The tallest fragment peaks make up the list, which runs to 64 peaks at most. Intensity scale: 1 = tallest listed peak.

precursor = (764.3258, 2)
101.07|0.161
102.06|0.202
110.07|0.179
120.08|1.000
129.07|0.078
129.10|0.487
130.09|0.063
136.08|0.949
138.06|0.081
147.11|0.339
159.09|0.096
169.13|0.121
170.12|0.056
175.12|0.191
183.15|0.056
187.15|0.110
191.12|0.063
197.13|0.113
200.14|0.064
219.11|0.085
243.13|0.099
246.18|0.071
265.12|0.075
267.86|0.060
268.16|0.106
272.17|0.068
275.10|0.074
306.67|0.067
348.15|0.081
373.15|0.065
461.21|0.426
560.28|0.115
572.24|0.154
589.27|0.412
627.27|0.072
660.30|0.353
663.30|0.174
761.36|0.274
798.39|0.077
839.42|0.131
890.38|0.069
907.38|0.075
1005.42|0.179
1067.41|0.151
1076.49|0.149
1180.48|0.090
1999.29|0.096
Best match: FAELC[+57.0215]DEWENSK
How sure: confident, 99%
Calculated monoisotopic mass: 1526.6348 Da | Mass error: +1.5 ppm | Matched intensity: 32% | Bonds covered: 5 of 11 | Protein: Cilia- and flagella-associated protein 206 (Tb10.6k15.1760, Q38A96) | Location: 2140-2151 | Species: Trypanosoma brucei
Labelled peaks:
120.08  F immonium
129.10  y1-H2O
147.11  y1
102.06  E immonium
1067.41  y8
159.09  W immonium
219.11  b2
348.15  b3
907.38  y7
130.09  y1-NH3
191.12  a2

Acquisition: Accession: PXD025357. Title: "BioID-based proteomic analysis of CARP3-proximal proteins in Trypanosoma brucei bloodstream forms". The sample analysed here came from Trypanosoma brucei. Sample details: material: cells; time: bloodstream form. The peptides come from proteins digested with trypsin. Measurements were performed with Q Exactive as the instrument. Fragment m/z values are singly charged equivalents where a charge could be assigned, and as recorded otherwise.